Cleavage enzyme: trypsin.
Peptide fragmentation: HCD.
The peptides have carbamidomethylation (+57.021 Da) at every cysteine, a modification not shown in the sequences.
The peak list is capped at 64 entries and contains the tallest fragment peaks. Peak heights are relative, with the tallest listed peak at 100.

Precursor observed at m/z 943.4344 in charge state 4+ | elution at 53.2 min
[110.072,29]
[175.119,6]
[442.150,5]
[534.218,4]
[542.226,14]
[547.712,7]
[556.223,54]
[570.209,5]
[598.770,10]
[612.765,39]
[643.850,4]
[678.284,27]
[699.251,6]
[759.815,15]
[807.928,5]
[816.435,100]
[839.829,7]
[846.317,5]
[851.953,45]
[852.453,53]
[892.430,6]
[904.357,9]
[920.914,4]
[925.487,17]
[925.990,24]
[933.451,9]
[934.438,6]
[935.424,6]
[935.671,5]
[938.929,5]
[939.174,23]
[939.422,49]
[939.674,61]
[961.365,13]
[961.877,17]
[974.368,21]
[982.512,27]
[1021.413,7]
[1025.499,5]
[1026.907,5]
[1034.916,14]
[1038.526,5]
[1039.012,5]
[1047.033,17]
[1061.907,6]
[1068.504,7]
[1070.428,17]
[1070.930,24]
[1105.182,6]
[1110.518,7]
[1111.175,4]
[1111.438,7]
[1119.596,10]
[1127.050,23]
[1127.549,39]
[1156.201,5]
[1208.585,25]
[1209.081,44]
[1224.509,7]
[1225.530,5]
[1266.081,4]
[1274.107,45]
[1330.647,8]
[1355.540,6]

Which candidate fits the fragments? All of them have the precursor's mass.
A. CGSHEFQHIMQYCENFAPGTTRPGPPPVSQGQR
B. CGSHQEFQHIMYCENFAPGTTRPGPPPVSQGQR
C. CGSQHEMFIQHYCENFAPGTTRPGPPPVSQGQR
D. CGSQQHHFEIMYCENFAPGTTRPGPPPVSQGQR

Selected: B, CGSHQEFQHIMYCENFAPGTTRPGPPPVSQGQR.

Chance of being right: 99%
Fragment annotation: imm(H) 110.072, y1 175.119, b4 442.150, b9-NH3++ 547.712, b9++ 556.223, b5 570.209, b10++ 612.765, b11++ 678.284, b6 699.251, b12++ 759.815, y16-NH3++ 807.928, y16++ 816.435, b13++ 839.829, b7 846.317, y17++ 851.953, y17++ 13C 852.453, b14++ 904.357, y18++ 925.487, y18++ 13C 925.990, prec-H2O++++ 938.929, prec-NH3++++ 939.174, prec-NH3++++ 13C 939.422, prec-NH3++++ 13C2 939.674, b15++ 961.365, b8 974.368, y19++ 982.512, b16++ 1034.916, y20-NH3++ 1038.526, y20++ 1047.033, b17-NH3++ 1061.907, b17++ 1070.428, b17++ 13C 1070.930, y29+++ 1110.518, b9 1111.438, y11 1119.596, y21++ 1127.050, y21++ 13C 1127.549, y30+++ 1156.201, y22++ 1208.585, y22++ 13C 1209.081, b10 1224.509, y23++ 1274.107, y24++ 1330.647, b11 1355.540